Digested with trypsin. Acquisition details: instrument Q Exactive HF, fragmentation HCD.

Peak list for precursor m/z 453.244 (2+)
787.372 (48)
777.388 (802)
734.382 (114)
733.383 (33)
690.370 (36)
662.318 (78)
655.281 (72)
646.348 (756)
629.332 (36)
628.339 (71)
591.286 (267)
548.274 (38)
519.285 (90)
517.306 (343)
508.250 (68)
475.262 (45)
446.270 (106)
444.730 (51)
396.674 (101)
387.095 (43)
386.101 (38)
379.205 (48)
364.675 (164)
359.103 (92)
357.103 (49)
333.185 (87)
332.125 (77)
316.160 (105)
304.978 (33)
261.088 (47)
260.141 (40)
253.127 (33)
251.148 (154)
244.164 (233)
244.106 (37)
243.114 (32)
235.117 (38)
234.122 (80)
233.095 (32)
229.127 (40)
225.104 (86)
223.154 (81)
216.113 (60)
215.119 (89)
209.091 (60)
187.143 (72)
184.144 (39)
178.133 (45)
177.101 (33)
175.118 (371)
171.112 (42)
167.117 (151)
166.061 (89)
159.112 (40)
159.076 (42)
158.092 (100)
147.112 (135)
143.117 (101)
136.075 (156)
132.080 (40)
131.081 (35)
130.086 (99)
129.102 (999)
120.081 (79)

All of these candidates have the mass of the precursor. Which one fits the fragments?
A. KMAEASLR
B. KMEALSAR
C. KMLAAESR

KMEALSAR, option B. A count of matched b and y ions gives 5 for A, 7 for B and 4 for C.

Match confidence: almost certain, 99%
Explained peaks:
y7 777.388
y6 646.348
y1 175.118
y5 517.306
y4 446.270
y3-NH3 316.160
y1-NH3 158.092
y3 333.185
MEA internal 332.125
y6-H2O 628.339
prec-NH3++ 444.730
y2-NH3 229.127
b2 260.141
b2-NH3 243.114